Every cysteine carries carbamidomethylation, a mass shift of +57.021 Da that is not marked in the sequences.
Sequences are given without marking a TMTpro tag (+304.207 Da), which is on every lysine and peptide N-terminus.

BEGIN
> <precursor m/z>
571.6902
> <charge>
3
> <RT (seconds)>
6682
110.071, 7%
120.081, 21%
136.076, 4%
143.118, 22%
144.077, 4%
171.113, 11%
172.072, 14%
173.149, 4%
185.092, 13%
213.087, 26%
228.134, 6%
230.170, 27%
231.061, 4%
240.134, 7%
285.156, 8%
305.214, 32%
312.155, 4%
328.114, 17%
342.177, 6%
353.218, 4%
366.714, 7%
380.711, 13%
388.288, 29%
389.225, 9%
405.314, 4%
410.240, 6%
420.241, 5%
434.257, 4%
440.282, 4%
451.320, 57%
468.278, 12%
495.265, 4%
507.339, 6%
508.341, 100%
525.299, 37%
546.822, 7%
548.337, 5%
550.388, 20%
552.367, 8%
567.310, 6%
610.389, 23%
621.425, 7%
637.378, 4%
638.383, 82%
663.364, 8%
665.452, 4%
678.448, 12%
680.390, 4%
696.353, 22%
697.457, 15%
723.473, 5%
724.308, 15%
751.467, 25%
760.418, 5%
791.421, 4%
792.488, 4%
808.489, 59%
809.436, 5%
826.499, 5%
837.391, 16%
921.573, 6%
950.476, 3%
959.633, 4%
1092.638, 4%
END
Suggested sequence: YGLIGLNGIGK (99%)
Share of listed intensity explained: 59%; Source protein: ATP-binding cassette sub-family F member 2 (ABCF2, Q9UG63); Measured neutral mass: 1712.049 Da; Order not fixed by the main ion series: none
Annotation: y1 (451.32) | y2 (508.34) | y3 (621.43) | y4 (678.45) | y5 (792.49) | b1 (468.28) | b2 (525.30) | b3 (638.38) | b4 (751.47) | b5 (808.49) | b6 (921.57) | b8 (1092.64) | a1 (440.28) | a3 (610.39) | a4 (723.47) | int(GL-CO) (143.12) | int(NG-CO) (144.08) | int(GL) (171.11) | int(NG) (172.07) | int(LN) (228.13) | int(GLN) (285.16) | int(GLNG) (342.18) | immonium Y (136.08) | cleaved tag (305.21)

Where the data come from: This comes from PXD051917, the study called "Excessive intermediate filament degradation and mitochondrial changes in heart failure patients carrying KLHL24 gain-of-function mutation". Organism of origin: Homo sapiens. The proteins had been digested by trypsin. Note that the data were acquired on Orbitrap Exploris 480 with HCD fragmentation.